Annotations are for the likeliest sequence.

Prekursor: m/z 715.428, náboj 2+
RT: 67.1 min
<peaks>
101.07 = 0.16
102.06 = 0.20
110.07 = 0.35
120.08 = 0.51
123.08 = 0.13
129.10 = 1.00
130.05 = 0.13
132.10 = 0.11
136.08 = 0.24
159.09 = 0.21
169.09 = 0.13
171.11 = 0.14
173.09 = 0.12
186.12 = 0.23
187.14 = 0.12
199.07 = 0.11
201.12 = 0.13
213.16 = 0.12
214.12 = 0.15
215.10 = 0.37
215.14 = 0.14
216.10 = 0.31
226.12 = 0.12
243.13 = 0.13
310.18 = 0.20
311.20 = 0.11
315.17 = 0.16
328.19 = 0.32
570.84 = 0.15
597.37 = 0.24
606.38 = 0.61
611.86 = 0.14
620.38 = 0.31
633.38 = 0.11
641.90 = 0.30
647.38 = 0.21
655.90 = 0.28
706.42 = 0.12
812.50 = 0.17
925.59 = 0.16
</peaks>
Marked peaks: b2 +[Acetyl]-AT = 215.10, b3 +L = 328.19, b5 +LR = 597.37, b7 +SK = 812.50, b8 +L = 925.59, b10²⁺ +TN = 570.84, b11²⁺ +V = 620.38, b12²⁺ +A = 655.90, y1-H2O = 102.06, y2-H2O = 173.09, b3-H2O = 310.18, b11-NH3²⁺ = 611.86, b12-NH3²⁺ = 647.38, precursor-H2O²⁺ = 706.42, internal TNV = 315.17
Sequence: [Acetyl]-ATLLRSKLTNVAT 99%
Molecular formula: C62H112N18O20
Calculated mass: 1428.8300 Da
Intensity explained: 35%
Bond coverage: 8 of 12
From protein: Vesicular inhibitory amino acid transporter (Slc32a1, O35633)
Protein positions: 2-14
Species: Mus musculus
Observed mass: 1428.841 Da

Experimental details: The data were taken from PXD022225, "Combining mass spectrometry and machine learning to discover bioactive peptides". organism=Mus musculus. No protease digestion was performed before the peptides were measured. Ions fragmented via HCD.